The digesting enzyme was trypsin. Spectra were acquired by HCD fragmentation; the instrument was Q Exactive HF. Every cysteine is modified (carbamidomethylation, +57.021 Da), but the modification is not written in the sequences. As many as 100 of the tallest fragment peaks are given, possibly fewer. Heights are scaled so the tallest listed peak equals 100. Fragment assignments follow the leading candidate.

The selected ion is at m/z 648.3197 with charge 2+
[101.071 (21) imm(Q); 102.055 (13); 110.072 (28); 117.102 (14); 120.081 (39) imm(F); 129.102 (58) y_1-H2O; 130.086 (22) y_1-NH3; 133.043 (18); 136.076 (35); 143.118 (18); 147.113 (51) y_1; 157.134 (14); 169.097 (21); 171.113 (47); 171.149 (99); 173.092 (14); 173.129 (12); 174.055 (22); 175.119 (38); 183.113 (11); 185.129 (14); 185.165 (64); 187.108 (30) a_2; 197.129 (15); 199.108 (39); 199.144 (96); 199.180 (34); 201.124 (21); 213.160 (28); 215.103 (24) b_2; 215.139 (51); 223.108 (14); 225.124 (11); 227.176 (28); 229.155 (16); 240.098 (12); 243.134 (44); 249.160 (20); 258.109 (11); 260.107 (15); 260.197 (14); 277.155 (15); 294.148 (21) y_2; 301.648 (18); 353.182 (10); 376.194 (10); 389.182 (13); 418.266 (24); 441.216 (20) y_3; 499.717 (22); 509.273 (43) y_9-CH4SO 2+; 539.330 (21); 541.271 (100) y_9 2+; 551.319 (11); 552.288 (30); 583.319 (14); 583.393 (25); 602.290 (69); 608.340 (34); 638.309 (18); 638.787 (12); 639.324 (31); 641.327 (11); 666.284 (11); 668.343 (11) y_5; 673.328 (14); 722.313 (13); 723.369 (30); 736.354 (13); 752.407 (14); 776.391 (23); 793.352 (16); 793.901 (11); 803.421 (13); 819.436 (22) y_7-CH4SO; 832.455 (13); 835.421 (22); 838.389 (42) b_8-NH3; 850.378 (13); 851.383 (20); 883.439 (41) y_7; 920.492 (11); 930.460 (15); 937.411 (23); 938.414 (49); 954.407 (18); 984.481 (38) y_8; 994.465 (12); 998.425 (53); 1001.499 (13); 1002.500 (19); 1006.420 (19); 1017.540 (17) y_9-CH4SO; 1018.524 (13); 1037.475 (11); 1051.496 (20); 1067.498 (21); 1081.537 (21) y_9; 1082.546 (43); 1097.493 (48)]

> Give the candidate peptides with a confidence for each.
VDPTSQNLFM(+15.99)K (confident)

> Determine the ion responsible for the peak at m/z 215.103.
m/z 215.103 is assigned as b_2, that is, the first 2 residues (VD), charge 1+.

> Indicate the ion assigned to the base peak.
Ion y_9 2+ is the peak at m/z 541.271: the last 9 residues (PTSQNLFMK), charge 2+.

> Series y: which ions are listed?
y1, y2, y3, y5, y7, y8 and y9.

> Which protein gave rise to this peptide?
SH3 and PX domain-containing protein 2B (Sh3pxd2b, A2AAY5), residues 624 to 634.